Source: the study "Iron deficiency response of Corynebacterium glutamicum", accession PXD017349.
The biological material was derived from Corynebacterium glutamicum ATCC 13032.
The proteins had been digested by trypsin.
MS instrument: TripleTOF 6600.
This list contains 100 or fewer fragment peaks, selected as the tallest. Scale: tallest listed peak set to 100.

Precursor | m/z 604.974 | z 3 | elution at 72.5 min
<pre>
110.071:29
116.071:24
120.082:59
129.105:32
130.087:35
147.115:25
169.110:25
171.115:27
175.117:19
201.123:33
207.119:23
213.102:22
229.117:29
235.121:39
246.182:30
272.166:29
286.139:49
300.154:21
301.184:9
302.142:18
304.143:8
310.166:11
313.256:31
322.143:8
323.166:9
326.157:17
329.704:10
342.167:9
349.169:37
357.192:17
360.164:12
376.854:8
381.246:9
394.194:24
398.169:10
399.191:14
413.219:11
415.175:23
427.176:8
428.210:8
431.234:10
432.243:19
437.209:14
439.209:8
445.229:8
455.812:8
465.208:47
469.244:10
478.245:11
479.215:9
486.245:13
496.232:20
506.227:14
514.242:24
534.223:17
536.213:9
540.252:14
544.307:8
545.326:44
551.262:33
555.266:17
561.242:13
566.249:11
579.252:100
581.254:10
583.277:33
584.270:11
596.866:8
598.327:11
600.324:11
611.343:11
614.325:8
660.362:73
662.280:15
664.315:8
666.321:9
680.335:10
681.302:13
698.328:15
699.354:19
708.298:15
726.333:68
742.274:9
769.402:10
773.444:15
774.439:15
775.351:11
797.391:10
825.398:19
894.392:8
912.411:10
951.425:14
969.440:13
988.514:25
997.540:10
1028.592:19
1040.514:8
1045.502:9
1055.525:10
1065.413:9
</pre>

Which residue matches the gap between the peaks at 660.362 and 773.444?
A difference of 113.082 is observed; it matches leucine or isoleucine (L/I), residue mass 113.084.

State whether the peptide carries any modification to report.
Modified: yes (acetylation on the N-terminus).

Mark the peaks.
b5 at 579.252, y6 at 660.362, b6 at 726.333, imm. F at 120.082, DLG internal at 286.139, b4 at 465.208, y5 at 545.326, y1-NH3 at 130.087, a5 at 551.262, y2 at 246.182, imm. H at 110.071, y10 at 988.514, y1 at 147.115, a1 at 116.071, a3 at 300.154, PHNF internal at 496.232, y4 at 432.243, b7 at 825.398, b6-H2O at 708.298, a6 at 698.328, y7 at 773.444, b9-H2O at 951.425, b5-H2O at 561.242, b9 at 969.440, a7 at 797.391, b8 at 912.411, y11²⁺ at 544.307

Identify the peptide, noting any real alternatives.
(+42.01)-TSPHNFVSGAIDLGEVK - 99%

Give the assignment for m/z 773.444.
What appears at m/z 773.444 is y7, namely the last 7 residues (IDLGEVK), charge 1+.